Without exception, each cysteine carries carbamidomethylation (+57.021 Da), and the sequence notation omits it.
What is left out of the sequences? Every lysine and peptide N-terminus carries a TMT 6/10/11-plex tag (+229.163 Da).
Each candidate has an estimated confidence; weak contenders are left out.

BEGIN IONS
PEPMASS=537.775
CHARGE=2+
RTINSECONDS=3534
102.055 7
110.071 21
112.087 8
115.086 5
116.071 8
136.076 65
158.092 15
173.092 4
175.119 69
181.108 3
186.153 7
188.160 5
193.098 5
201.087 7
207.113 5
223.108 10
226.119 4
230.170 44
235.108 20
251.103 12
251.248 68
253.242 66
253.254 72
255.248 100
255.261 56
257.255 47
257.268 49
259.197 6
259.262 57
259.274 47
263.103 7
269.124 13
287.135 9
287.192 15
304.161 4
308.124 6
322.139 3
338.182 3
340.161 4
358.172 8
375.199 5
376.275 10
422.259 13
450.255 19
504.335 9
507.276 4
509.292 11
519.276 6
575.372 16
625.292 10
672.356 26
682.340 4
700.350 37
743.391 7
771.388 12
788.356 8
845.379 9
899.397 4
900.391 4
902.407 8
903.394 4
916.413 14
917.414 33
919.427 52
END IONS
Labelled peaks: y1 = 175.12 | Y immonium = 136.08 | tag ion = 230.17 | b4 = 700.35 | a4 = 672.36 | b2 = 450.26 | b1 = 287.19 | y1-17 = 158.09 | a2 = 422.26 | b5 = 771.39 | a3 = 509.29 | y5 = 625.29 | y2-17 = 287.14 | y3-17 = 358.17 | y6 = 788.36 | R-17 immonium = 112.09 | E immonium = 102.06 | a5 = 743.39 | b3-18 = 519.28 | a1 = 259.20 | y3 = 375.20 | b4-18 = 682.34 | y2 = 304.16 | int(SYA) = 322.14
Possible identities: {"GYSYAER": "98%"}
Elemental formula: C45[13C]4H72N11[15N]O15
Intensity explained: 32%
Bonds covered: 5 of 6
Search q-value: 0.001
From protein: coproporphyrinogen oxidase (MGAL_10B032093, A0A8B6FU44)
Protein positions: 307-313
Organism: Mytilus galloprovincialis
Observed mass: 1073.535 Da
Residues the ladder does not order: S3-Y4

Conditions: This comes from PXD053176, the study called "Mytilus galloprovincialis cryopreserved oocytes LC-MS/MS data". The sample was prepared from Mytilus galloprovincialis. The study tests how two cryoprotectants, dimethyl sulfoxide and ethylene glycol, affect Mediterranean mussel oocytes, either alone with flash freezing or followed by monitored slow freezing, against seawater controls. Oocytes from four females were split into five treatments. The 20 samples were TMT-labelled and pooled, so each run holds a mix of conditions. Sample conditions: material: oocytes; multiplexed conditions: seawater control, DMSO 1.5 M, ethylene glycol 1.5 M, each cryoprotectant with flash freezing or monitored slow freezing; fraction: 2. Digestion protease: trypsin. The peptides were measured on LTQ Orbitrap Elite.